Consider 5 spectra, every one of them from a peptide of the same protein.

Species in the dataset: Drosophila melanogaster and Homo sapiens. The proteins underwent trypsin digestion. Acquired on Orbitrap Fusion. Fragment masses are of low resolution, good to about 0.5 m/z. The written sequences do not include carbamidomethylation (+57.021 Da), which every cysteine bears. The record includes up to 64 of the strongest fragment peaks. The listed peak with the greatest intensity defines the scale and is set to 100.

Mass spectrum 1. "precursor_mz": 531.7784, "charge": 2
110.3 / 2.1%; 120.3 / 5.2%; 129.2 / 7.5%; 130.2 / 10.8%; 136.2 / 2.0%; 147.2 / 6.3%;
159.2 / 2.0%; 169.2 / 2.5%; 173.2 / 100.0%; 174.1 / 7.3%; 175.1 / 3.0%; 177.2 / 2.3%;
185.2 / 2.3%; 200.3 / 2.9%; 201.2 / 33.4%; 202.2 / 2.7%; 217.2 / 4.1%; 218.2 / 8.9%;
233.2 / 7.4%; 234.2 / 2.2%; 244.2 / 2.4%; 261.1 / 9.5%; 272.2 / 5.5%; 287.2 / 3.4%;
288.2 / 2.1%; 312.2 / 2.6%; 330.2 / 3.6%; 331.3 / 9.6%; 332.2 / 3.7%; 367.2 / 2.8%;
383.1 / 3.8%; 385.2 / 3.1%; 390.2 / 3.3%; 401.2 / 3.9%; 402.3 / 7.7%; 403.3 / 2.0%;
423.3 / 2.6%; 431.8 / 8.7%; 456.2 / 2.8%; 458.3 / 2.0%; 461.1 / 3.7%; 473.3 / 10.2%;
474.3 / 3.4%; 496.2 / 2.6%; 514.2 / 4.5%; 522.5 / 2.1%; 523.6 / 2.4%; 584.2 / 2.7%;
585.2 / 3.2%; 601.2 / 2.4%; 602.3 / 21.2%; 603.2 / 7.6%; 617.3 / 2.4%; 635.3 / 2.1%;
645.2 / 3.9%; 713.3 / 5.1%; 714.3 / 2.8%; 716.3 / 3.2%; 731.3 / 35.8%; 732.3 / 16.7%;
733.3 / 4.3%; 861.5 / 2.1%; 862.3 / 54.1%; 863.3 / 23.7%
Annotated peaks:
147.2,y_1
218.2,y_2
331.3,y_3
402.3,y_4
473.3,y_5
602.3,y_6
731.3,y_7
862.3,y_8
431.8,y_8(2+)
201.2,b_2
461.1,b_4
130.2,y_1-17
385.2,y_4-17
456.2,y_5-17
713.3,y_7-18
173.2,a_2
403.3,y_4 13C
474.3,y_5 13C
603.2,y_6 13C
863.3,y_8 13C
Match: SLMEEAALAK [0.99]

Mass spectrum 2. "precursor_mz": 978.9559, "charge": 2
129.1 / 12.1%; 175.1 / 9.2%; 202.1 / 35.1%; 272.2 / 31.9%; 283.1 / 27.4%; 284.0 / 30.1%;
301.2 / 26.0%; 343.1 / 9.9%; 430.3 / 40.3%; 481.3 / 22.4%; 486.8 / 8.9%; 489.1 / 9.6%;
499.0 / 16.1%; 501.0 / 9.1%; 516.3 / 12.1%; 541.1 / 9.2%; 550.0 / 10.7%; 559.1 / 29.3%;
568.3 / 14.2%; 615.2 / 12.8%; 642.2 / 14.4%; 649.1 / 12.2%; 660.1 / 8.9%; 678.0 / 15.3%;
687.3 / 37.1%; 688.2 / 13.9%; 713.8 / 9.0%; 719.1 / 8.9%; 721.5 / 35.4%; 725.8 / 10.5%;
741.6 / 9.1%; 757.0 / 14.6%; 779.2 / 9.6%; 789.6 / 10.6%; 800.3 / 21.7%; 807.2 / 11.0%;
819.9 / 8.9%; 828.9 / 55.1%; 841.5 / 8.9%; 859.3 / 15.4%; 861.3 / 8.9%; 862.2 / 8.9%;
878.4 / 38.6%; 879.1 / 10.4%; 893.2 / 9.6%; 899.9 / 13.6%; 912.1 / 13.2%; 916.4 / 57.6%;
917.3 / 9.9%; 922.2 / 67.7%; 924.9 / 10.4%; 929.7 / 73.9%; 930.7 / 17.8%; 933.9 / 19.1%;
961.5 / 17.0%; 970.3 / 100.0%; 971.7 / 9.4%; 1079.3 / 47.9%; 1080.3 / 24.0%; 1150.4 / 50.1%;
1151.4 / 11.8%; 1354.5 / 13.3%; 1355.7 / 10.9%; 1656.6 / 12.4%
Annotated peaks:
175.1,y_1
272.2,y_2
343.1,y_3
430.3,y_4
559.1,y_5
687.3,y_6
859.3,y_8
916.4,y_9
1079.3,y_10
1150.4,y_11
649.1,y_12(2+)
1354.5,y_13
678.0,y_13(2+)
721.5,y_14(2+)
757.0,y_15(2+)
800.3,y_16(2+)
1656.6,y_17
828.9,y_17(2+)
922.2,y_19(2+)
202.1,b_2
301.2,b_3
516.3,b_6
660.1,b_8
807.2,b_9
878.4,b_10
541.1,y_5-18
283.1,b_3-18
284.0,b_3-17
499.0,b_6-17
642.2,b_8-18
861.3,b_10-17
779.2,a_9
970.3,p-18(2+)
688.2,y_6 13C
917.3,y_9 13C
1151.4,y_11 13C
1355.7,y_13 13C
Match: NSVGSASGFAYGGDKESAPR [0.99]

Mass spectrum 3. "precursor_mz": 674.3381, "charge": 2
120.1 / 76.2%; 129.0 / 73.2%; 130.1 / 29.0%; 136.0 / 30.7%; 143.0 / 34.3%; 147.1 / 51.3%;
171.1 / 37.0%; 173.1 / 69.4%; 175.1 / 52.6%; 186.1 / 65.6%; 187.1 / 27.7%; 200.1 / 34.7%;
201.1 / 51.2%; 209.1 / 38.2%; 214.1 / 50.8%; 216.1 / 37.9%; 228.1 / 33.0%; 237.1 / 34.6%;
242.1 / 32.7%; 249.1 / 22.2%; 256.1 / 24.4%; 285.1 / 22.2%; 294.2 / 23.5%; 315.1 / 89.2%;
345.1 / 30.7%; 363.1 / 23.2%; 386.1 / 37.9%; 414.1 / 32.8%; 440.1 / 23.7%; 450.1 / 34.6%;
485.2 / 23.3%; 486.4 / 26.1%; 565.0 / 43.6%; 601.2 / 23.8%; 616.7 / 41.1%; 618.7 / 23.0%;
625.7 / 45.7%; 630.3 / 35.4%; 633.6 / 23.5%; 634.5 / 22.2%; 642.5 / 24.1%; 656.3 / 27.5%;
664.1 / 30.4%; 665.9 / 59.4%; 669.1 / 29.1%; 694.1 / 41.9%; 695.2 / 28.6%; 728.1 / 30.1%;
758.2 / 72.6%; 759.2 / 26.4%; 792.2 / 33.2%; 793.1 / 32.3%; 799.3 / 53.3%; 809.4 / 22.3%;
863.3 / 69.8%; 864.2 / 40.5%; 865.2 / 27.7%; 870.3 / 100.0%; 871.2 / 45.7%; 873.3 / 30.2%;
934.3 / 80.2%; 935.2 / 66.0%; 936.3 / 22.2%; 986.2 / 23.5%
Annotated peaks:
175.1,y_1
450.1,y_3
565.0,y_4
664.1,y_5
792.2,y_6
863.3,y_7
934.3,y_8
201.1,b_2
315.1,b_3
414.1,b_4
485.2,b_5
285.1,y_2-18
173.1,a_2
656.3,a_7
864.2,y_7 13C
Match: SLNVAAQVDM[+15.9949]QR [0.99]

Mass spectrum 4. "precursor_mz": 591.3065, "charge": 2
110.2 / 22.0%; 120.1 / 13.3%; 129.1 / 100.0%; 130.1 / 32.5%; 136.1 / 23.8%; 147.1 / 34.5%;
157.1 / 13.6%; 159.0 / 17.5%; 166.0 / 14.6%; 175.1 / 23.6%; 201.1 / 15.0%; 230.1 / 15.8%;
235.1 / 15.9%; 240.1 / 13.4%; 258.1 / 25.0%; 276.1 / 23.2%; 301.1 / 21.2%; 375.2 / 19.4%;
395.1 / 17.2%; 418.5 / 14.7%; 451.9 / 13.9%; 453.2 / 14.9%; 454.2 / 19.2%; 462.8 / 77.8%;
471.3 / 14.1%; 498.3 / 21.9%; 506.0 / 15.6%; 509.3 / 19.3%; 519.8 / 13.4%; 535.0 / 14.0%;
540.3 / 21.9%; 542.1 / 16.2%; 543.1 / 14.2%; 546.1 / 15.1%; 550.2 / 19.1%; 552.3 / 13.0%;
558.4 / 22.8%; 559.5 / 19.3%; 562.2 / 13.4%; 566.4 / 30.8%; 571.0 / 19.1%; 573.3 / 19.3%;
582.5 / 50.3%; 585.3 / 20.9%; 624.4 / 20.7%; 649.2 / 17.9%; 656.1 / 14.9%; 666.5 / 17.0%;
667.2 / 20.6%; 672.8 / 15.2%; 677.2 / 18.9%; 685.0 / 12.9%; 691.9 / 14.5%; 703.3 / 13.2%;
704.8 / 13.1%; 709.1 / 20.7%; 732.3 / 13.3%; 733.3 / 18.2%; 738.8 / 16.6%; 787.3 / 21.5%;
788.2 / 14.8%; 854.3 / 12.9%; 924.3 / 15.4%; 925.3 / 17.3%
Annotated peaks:
147.1,y_1
276.1,y_2
375.2,y_3
787.3,y_7
924.3,y_8
462.8,y_8(2+)
498.3,y_9(2+)
258.1,b_2
395.1,b_3
509.3,b_4
129.1,y_1-18
471.3,y_4-17
240.1,b_2-18
230.1,a_2
582.5,p-18(2+)
Match: WAHNQGLVEK [0.99]

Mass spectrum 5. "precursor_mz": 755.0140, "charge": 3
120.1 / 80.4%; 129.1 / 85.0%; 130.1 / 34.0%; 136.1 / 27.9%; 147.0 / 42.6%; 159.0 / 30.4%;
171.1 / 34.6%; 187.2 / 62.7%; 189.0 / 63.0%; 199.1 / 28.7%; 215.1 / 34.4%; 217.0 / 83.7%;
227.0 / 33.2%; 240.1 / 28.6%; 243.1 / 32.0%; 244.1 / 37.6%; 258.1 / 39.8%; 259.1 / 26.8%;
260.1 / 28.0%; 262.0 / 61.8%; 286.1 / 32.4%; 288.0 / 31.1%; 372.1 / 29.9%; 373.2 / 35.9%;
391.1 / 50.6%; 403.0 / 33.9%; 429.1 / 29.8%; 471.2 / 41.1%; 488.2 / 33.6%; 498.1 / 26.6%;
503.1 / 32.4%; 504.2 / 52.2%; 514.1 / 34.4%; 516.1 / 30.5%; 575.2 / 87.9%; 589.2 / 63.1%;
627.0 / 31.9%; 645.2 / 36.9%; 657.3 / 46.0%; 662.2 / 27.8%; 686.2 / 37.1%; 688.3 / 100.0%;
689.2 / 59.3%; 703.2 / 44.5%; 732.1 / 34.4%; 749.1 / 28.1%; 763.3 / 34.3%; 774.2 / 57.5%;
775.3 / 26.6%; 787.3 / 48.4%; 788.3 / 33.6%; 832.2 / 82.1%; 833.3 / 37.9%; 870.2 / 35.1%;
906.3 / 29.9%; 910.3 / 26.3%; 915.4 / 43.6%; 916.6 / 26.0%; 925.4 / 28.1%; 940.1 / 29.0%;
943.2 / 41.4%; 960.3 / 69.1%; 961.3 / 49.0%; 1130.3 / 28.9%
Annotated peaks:
147.0,y_1
262.0,y_2
391.1,y_3
504.2,y_4
575.2,y_5
703.2,y_6
832.2,y_7
960.3,y_8
1130.3,y_10
217.0,b_2
288.0,b_3
403.0,b_4
516.1,b_5
645.2,b_6
774.2,b_7
498.1,b_5-18
189.0,a_2
260.1,a_3
749.1,p-18(3+)
775.3,b_7 13C
833.3,y_7 13C
961.3,y_8 13C
Match: SEADLEEIMDGLQEQALEDK [0.99]

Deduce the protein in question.
Smrter, isoform G (Smr, M9PGZ8, Drosophila melanogaster).